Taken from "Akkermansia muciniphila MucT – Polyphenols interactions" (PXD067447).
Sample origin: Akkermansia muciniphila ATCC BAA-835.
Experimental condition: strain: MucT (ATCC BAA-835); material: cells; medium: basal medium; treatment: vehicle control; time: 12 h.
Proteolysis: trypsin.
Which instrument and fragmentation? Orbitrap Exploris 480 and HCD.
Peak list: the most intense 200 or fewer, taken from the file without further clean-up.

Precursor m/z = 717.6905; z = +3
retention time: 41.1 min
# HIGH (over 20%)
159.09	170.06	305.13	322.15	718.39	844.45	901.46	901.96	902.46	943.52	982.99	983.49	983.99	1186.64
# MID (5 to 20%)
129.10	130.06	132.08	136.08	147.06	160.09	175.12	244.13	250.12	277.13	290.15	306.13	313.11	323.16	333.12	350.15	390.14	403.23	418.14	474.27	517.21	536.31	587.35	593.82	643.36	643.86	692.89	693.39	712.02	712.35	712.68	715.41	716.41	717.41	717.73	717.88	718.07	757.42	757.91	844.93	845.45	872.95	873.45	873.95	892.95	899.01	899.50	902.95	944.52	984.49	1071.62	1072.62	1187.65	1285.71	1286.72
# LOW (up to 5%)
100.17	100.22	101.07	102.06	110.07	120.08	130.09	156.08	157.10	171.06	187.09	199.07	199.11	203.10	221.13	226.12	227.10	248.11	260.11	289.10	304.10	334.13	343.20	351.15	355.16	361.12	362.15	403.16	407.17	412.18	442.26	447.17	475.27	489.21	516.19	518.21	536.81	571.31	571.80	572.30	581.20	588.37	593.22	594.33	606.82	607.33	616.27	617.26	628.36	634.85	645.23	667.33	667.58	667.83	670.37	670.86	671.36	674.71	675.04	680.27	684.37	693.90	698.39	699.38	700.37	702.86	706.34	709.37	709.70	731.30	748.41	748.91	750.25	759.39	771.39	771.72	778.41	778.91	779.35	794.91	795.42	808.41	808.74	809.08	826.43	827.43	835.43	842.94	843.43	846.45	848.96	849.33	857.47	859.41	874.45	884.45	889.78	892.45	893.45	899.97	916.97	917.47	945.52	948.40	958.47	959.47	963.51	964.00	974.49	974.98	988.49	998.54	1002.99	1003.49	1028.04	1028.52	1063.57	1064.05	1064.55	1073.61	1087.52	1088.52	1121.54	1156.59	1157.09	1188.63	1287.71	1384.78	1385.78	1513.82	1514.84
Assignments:
175.12	y1
290.15	y2
403.23	y3
474.27	y4
587.35	y5
715.41	y6
844.45	y7
943.52	y8
1071.62	y9
536.31	y9²⁺
1186.64	y10
593.82	y10²⁺
1285.71	y11
643.36	y11²⁺
1384.78	y12
692.89	y12²⁺
1513.82	y13
757.42	y13²⁺
872.95	y15²⁺
901.46	y16²⁺
982.99	y17²⁺
350.15	b2
407.17	b3
698.39	y6-NH3
634.85	y11-NH3²⁺
748.41	y13-H2O²⁺
835.43	y14-H2O²⁺
892.45	y16-H2O²⁺
892.95	y16-NH3²⁺
322.15	a2
712.02	precursor-NH3³⁺
244.13	internal DK
289.10	internal GGC(+71.04)
304.10	internal C(+71.04)E
343.20	internal VDK
361.12	internal GC(+71.04)E
403.16	internal C(+71.04)EV
418.14	internal GGC(+71.04)E
442.26	internal VVDK
101.07	immonium Q
102.06	immonium E
136.08	immonium Y
159.09	immonium W
160.09	immonium W M+1
323.16	a2 M+1
351.15	b2 M+1
475.27	y4 M+1
536.81	y9²⁺ M+1
594.33	y10²⁺ M+1
643.86	y11²⁺ M+1
693.39	y12²⁺ M+1
693.90	y12²⁺ M+2
712.35	precursor-NH3³⁺ M+1
712.68	precursor-NH3³⁺ M+2
716.41	y6 M+1
748.91	y13-H2O²⁺ M+1
757.91	y13²⁺ M+1
845.45	y7 M+1
846.45	y7 M+2
873.45	y15²⁺ M+1
873.95	y15²⁺ M+2
874.45	y15²⁺ M+3
893.45	y16-NH3²⁺ M+1
901.96	y16²⁺ M+1
902.46	y16²⁺ M+2
902.95	y16²⁺ M+3
944.52	y8 M+1
945.52	y8 M+2
983.49	y17²⁺ M+1
983.99	y17²⁺ M+2
984.49	y17²⁺ M+3
1072.62	y9 M+1
1073.61	y9 M+2
1187.65	y10 M+1
1286.72	y11 M+1
1287.71	y11 M+2
1385.78	y12 M+1
1514.84	y13 M+1
Plausible peptides:
  WYGGC(+71.04)EVVDKVEQLAIDR: 75%
Precursor neutral mass: 2150.050 Da